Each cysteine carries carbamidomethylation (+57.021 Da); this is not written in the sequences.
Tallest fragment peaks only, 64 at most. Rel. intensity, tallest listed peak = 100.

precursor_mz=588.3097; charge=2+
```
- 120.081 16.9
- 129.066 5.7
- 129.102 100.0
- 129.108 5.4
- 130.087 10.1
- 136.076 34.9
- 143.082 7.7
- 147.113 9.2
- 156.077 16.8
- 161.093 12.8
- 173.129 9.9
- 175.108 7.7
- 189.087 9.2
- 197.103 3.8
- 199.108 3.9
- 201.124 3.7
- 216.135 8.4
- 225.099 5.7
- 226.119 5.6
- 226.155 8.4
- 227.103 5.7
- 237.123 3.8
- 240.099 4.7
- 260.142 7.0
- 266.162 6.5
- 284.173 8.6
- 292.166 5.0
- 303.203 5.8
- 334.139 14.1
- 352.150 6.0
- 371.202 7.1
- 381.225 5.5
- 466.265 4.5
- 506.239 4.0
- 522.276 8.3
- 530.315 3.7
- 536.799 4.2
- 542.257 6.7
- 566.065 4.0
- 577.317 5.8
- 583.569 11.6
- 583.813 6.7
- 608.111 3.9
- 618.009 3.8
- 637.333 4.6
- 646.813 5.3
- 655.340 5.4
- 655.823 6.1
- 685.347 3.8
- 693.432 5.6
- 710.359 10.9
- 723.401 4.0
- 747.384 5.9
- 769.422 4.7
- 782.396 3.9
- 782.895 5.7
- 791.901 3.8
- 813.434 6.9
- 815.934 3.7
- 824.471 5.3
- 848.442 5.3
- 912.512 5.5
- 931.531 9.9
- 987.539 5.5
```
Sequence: STYMKVYKVG
Confidence: 0.99
Formula: C54H86N12O15S; Calculated monoisotopic mass: 1174.6056 Da; Precursor mass error: -0.7 ppm; Source protein: Large ribosomal subunit protein eL21 (LOC113508567, A0A7E5X4C0); Protein positions: 28-37; Observed mass: 1174.605 Da; Specificity: one end was not made by the enzyme; Residues the ladder does not order: S1-T2, K5-V6, V9-G10
Interpreted peaks:
```
- 120.081 16.9 = unknown
- 129.066 5.7 = unknown
- 129.102 100.0 = unknown
- 129.108 5.4 = unknown
- 130.087 10.1 = unknown
- 136.076 34.9 = Y immonium
- 143.082 7.7 = unknown
- 147.113 9.2 = unknown
- 156.077 16.8 = unknown
- 161.093 12.8 = a2
- 173.129 9.9 = unknown
- 175.108 7.7 = y2
- 189.087 9.2 = b2
- 197.103 3.8 = unknown
- 199.108 3.9 = unknown
- 201.124 3.7 = unknown
- 216.135 8.4 = unknown
- 225.099 5.7 = unknown
- 226.119 5.6 = unknown
- 226.155 8.4 = unknown
- 227.103 5.7 = unknown
- 237.123 3.8 = unknown
- 240.099 4.7 = unknown
- 260.142 7.0 = unknown
- 266.162 6.5 = unknown
- 284.173 8.6 = unknown
- 292.166 5.0 = unknown
- 303.203 5.8 = y3
- 334.139 14.1 = b3-H2O
- 352.150 6.0 = b3
- 371.202 7.1 = unknown
- 381.225 5.5 = unknown
- 466.265 4.5 = y4
- 506.239 4.0 = unknown
- 522.276 8.3 = internal YMKV
- 530.315 3.7 = unknown
- 536.799 4.2 = unknown
- 542.257 6.7 = unknown
- 566.065 4.0 = unknown
- 577.317 5.8 = unknown
- 583.569 11.6 = unknown
- 583.813 6.7 = unknown
- 608.111 3.9 = unknown
- 618.009 3.8 = unknown
- 637.333 4.6 = unknown
- 646.813 5.3 = unknown
- 655.340 5.4 = unknown
- 655.823 6.1 = unknown
- 685.347 3.8 = unknown
- 693.432 5.6 = y6
- 710.359 10.9 = b6
- 723.401 4.0 = unknown
- 747.384 5.9 = unknown
- 769.422 4.7 = unknown
- 782.396 3.9 = unknown
- 782.895 5.7 = unknown
- 791.901 3.8 = unknown
- 813.434 6.9 = unknown
- 815.934 3.7 = unknown
- 824.471 5.3 = y7
- 848.442 5.3 = unknown
- 912.512 5.5 = unknown
- 931.531 9.9 = unknown
- 987.539 5.5 = y8
```

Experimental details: The sample material stems from Trichoplusia ni. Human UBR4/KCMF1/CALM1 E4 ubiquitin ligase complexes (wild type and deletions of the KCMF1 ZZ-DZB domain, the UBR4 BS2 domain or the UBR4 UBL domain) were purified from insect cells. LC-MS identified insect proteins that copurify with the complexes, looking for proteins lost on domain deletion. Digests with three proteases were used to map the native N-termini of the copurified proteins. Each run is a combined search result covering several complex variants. Sample details: strain: High Five cells; material: purified recombinant human UBR4/KCMF1/CALM1 complex with copurified insect proteins; extract: HisTrap affinity and size-exclusion purification. Digestion was done with Asp-N. Instrument: Orbitrap Exploris 480; fragmentation: HCD.